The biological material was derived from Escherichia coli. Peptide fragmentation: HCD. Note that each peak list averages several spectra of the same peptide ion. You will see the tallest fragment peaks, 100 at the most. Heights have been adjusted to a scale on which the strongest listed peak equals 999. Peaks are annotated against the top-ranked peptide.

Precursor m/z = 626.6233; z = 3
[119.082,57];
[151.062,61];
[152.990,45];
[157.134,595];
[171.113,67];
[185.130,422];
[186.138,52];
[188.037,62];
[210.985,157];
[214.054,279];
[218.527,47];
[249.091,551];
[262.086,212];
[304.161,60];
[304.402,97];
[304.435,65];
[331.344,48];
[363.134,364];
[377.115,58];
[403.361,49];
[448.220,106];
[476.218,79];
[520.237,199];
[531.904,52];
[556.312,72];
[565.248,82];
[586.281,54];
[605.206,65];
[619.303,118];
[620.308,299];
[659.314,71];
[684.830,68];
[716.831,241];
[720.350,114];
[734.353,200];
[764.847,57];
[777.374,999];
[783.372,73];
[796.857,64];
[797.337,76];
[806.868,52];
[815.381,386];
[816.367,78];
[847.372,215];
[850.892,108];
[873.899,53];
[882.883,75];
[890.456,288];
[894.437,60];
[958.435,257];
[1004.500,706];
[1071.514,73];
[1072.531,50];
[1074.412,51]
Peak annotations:
a2	157.134
b2	185.130
y14-CH4SO++	815.381
y5	620.308
y8	958.435
y12++	716.831
y14++	847.372
y6	734.353
y15-CH4SO++	850.892
y14+++	565.248
y15++	882.883
y9	1071.514
y5-CH4SO	556.312
y11++	659.314
y12-CH4SO++	684.830
y13++	796.857
y8-CH4SO	894.437
TC[+57.0215]D internal	377.115
y13-CH4SO++	764.847
y15-H2O++	873.899
b14-H2O++	806.868
y9 isotope	1072.531
Top candidate: LATC[+57.0215]DM[+15.9949]VISHNPQM[+15.9949]TK
Confidence: 99%
Mods: carbamidomethylation on C4, oxidation on M6 and oxidation on M14
Share of listed intensity explained: 40%
Species: Escherichia coli
Order not shown by the fragments: M6-V7, S9-H10, P12-K16